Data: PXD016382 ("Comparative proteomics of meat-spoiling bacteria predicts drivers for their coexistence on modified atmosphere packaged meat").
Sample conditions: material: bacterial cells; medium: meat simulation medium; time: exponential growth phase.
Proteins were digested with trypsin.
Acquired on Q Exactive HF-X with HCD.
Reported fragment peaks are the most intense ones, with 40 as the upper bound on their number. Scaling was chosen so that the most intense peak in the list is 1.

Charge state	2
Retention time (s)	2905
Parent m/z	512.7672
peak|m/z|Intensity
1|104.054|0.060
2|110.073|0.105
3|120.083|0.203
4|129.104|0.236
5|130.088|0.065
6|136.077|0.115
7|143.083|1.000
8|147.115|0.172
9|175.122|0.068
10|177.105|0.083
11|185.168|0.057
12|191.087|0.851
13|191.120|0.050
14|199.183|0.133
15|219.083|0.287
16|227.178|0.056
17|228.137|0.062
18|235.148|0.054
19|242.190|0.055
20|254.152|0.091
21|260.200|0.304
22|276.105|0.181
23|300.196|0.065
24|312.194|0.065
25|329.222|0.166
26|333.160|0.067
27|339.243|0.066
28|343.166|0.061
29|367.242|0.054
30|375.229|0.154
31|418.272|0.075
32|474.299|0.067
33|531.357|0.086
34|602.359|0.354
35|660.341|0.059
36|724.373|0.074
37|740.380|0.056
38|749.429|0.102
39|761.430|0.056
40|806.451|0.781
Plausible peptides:
* SMGFGAVDLK: 99%
Error: +13.6 ppm
Matched intensity: 61%
Bond coverage: 7 of 9
Observed mass: 1023.520 Da
Residues whose order the peaks leave open: S1-M2, G5-A6
Fragment matches:
mz,ion
104.054,immonium M
120.083,immonium F
129.104,y1-H2O
130.088,y1-NH3
147.115,y1
191.087,a2
219.083,b2
228.137,GAV internal
242.190,y2-H2O
260.200,y2
276.105,b3
333.160,GFGA internal
343.166,GAVD internal
375.229,y3
474.299,y4
602.359,y6
749.429,y7
806.451,y8